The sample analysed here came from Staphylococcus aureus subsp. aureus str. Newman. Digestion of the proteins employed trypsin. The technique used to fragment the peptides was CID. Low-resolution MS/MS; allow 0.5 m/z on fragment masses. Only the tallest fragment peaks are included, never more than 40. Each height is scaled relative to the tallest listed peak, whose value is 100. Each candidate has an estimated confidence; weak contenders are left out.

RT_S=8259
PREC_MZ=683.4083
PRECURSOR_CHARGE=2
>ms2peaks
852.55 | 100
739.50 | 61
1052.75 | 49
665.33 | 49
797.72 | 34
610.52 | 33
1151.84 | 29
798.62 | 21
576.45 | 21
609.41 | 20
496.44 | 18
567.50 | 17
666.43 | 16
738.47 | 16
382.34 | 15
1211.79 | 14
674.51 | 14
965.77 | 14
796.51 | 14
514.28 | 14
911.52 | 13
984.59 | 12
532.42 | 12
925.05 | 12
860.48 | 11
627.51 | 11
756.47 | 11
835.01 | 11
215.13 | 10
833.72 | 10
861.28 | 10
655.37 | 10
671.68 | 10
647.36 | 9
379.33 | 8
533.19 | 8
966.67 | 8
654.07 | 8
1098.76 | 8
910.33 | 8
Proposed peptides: {"TLVSLLEDLNIK[+8.0142]": 0.99}
Mods: a heavy SILAC label on K12 | Calculated mass: 1364.8006 Da | Precursor mass error: +1.0 ppm | Matched intensity: 61% | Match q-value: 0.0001 | Source protein: UDP-N-acetylglucosamine 1-carboxyvinyltransferase 2 (murA2, P65456) | Precursor neutral mass: 1364.802 Da
Identified fragments:
215.13	b2+
382.34	y3+
496.44	b5-H2O+
514.28	b5+
576.45	y10++
609.41	b6-H2O+
610.52	y5+
627.51	b6+
674.51	precursor-H2O++
738.47	b7-H2O+
739.50	y6+
756.47	b7+
852.55	y7+
965.77	y8+
984.59	b9+
1052.75	y9+
1098.76	b10+
1151.84	y10+
1211.79	b11+